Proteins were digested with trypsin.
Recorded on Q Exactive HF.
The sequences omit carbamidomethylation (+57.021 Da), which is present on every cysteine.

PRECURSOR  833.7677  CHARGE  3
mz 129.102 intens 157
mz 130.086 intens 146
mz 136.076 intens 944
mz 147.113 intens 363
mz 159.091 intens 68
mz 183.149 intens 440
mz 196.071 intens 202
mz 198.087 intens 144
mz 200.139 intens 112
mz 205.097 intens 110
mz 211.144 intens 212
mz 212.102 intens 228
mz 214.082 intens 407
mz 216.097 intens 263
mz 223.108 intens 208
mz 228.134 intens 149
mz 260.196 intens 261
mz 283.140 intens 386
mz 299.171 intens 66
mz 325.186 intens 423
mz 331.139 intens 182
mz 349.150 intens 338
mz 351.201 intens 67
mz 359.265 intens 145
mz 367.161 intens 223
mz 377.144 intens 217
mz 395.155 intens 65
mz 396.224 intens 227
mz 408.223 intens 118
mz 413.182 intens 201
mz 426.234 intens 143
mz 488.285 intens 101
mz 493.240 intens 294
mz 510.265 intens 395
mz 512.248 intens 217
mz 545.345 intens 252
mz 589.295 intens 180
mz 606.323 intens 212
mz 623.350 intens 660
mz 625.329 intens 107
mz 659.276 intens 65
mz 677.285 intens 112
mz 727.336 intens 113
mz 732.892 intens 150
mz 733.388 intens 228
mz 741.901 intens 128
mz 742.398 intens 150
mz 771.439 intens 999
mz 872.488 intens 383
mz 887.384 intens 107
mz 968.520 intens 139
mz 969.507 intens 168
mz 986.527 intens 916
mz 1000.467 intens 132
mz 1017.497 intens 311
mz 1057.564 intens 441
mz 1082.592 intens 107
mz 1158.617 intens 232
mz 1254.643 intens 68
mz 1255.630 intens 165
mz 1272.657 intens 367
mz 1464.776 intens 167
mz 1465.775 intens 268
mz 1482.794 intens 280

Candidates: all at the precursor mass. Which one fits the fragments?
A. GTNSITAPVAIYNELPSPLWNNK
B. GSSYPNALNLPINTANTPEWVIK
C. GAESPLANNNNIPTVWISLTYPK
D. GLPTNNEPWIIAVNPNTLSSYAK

B. Ion types: b and y; matched: 1 for A, 15 for B, 1 for C and 1 for D.

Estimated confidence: very high, 99%
Peak assignments: 129.102 (y1-18) | 130.086 (y1-17) | 136.076 (imm. Y) | 147.113 (y1) | 159.091 (imm. W) | 183.149 (internal-LP-28) | 198.087 (internal-NT-18) | 200.139 (internal-LN-28) | 211.144 (internal-LP) | 212.102 (internal-PN) | 214.082 (b3-18) | 216.097 (internal-NT) | 228.134 (internal-LN) | 260.196 (y2) | 283.140 (internal-PNA) | 299.171 (internal-NAL) | 325.186 (internal-NLP) | 359.265 (y3) | 367.161 (a4) | 377.144 (b4-18) | 395.155 (b4) | 396.224 (internal-PNAL) | 413.182 (internal-PEW) | 426.234 (internal-PINT) | 510.265 (internal-PNALN) | 512.248 (internal-PEWV) | 545.345 (y4) | 623.350 (internal-PNALNL) | 625.329 (internal-PEWVI) | 659.276 (b7-18) | 677.285 (b7) | 732.892 (y13-18(2+)) | 733.388 (y13-17(2+)) | 741.901 (y13(2+)) | 742.398 (y13(2+) 13C) | 771.439 (y6) | 872.488 (y7) | 887.384 (b9-17) | 968.520 (y8-18) | 969.507 (y8-17) | 986.527 (y8) | 1000.467 (b10-17) | 1017.497 (b10) | 1057.564 (y9) | 1158.617 (y10) | 1254.643 (y11-18) | 1255.630 (y11-17) | 1272.657 (y11) | 1464.776 (y13-18) | 1465.775 (y13-17) | 1482.794 (y13)